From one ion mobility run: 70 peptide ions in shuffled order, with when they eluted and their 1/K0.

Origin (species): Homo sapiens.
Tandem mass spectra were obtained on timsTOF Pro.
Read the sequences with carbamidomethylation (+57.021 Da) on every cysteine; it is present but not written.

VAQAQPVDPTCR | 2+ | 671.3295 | 26.7 min | 0.912
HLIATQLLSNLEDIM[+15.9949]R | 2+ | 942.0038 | 81.5 min | 1.175
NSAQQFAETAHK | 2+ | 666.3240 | 20.2 min | 0.950
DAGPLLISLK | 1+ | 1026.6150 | 69.2 min | 1.338
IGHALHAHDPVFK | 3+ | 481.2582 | 25.1 min | 0.786
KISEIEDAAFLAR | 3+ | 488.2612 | 54.8 min | 0.825
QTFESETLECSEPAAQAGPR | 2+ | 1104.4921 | 47.5 min | 1.189
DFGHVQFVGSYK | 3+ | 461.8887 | 51.1 min | 0.776
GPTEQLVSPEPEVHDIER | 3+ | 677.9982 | 50.0 min | 0.845
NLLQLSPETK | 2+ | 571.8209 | 51.0 min | 0.900
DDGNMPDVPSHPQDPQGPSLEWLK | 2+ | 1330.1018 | 71.3 min | 1.318
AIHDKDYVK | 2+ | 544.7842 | 3.9 min | 0.901
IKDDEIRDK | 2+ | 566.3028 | 8.9 min | 0.882
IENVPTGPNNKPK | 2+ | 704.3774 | 22.2 min | 1.008
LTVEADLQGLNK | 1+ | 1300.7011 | 54.2 min | 0.783
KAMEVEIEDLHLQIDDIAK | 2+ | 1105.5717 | 74.2 min | 1.270
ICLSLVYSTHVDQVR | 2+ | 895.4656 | 61.1 min | 1.194
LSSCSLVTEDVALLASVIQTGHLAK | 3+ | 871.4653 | 105.9 min | 1.112
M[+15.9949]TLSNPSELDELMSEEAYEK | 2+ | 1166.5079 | 74.4 min | 1.262
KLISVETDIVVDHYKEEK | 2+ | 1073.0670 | 48.0 min | 1.254
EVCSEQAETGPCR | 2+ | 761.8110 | 21.8 min | 0.981
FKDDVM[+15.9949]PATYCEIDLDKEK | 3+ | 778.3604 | 48.1 min | 1.015
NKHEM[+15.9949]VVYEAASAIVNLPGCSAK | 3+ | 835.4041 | 61.4 min | 1.087
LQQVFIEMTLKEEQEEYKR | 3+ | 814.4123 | 62.1 min | 1.045
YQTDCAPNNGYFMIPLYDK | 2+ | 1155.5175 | 80.6 min | 1.249
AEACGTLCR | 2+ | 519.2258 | 18.1 min | 0.847
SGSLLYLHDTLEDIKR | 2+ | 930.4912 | 59.4 min | 1.200
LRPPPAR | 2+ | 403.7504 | 11.4 min | 0.785
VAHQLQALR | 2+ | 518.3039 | 22.5 min | 0.865
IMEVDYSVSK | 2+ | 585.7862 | 43.5 min | 0.907
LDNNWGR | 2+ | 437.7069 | 25.2 min | 0.769
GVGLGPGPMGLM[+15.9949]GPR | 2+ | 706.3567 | 56.8 min | 0.985
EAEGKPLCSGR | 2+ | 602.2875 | 9.0 min | 0.865
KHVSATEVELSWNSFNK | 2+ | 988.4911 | 49.9 min | 1.173
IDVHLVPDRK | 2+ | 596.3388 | 33.4 min | 0.930
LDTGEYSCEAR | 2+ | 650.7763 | 29.5 min | 0.932
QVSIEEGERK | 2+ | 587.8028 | 17.1 min | 0.892
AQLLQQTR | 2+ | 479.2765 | 23.8 min | 0.837
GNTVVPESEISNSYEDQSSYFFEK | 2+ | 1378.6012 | 73.0 min | 1.349
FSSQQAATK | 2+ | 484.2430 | 9.0 min | 0.837
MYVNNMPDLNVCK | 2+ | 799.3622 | 57.8 min | 1.043
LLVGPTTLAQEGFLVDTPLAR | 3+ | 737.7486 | 98.5 min | 0.997
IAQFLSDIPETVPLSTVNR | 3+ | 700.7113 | 87.0 min | 0.965
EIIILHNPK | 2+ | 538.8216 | 45.7 min | 0.904
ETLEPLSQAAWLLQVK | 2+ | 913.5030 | 96.2 min | 1.142
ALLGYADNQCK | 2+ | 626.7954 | 37.5 min | 0.944
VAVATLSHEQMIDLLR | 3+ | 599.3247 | 69.9 min | 0.889
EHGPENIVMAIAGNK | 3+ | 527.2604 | 57.8 min | 0.828
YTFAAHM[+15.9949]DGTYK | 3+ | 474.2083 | 29.3 min | 0.782
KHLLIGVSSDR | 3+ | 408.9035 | 24.8 min | 0.773
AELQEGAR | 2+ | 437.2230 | 12.5 min | 0.796
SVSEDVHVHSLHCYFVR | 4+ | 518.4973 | 42.7 min | 0.859
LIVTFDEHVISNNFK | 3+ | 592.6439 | 69.8 min | 0.875
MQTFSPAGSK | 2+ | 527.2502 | 27.7 min | 0.836
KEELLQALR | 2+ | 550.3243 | 40.3 min | 0.887
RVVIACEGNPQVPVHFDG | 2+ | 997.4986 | 55.5 min | 1.169
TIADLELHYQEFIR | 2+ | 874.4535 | 74.9 min | 1.147
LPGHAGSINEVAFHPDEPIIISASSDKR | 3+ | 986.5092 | 59.1 min | 1.184
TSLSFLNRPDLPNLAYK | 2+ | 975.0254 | 73.0 min | 1.184
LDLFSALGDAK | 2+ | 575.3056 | 78.4 min | 0.919
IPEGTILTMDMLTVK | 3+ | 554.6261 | 87.2 min | 0.829
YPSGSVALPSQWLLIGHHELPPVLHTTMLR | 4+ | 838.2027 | 88.2 min | 0.991
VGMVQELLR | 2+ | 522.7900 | 59.1 min | 0.857
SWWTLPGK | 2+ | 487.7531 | 63.6 min | 0.816
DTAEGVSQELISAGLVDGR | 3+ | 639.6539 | 76.4 min | 0.931
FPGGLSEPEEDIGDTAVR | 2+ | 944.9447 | 62.1 min | 1.201
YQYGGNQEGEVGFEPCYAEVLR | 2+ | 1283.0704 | 71.9 min | 1.295
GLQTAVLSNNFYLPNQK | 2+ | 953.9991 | 70.9 min | 1.219
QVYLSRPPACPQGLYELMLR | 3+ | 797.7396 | 79.6 min | 0.963
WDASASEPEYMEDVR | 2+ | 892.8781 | 56.0 min | 1.099